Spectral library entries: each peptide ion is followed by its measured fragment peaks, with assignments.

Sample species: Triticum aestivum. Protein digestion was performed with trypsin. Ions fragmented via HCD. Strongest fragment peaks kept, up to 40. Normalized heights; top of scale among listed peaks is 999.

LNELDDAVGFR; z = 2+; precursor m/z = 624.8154
110.072 511
120.081 672 imm F
129.102 459
130.087 210
136.076 601
147.114 289
157.133 156
159.092 144
173.129 182
175.119 746 y1
183.113 378
183.148 152
185.129 156
200.140 185 a2
201.123 167
211.108 243 b2-NH3
215.140 277
227.103 144
228.135 560 b2
244.094 208 internal NE
265.118 163
340.150 216 b3-NH3
344.686 148
357.178 319 b3
379.211 281 y3
549.316 464 y5
664.343 432 y6
688.365 542
709.368 153
727.409 402
772.324 158
779.371 999 y7
789.409 192
822.449 159
892.456 589 y8
937.558 236
954.435 165
1003.490 159 y9-H2O
1021.493 633 y9
1135.533 160 y10
Probability correct: 0.99

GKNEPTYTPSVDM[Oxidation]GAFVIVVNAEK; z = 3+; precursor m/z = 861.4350
110.072 200
120.081 296 imm F
129.103 766 y1-H2O
130.087 156 y1-NH3
136.076 447 imm Y
147.113 320 y1
175.120 102
185.166 113 internal VI-CO
186.124 119 b2
199.108 125 internal PT
213.161 114 internal VI
218.151 140
229.119 244
245.078 100
319.197 130
347.196 100 y3
358.162 856
399.190 124 internal PSVD
429.211 117 b4
443.249 177
461.237 246 y4
471.245 675
553.303 140
560.306 301 y5
570.314 114
659.375 378 y6
772.462 537 y7
773.477 176
790.370 126 b7
815.414 103
847.396 110
871.528 329 y8
891.424 235 b8
993.498 107
1011.517 999
1018.601 378 y9
1139.607 398
1146.651 163 y11
1241.687 100
1252.699 151
Probability correct: 0.99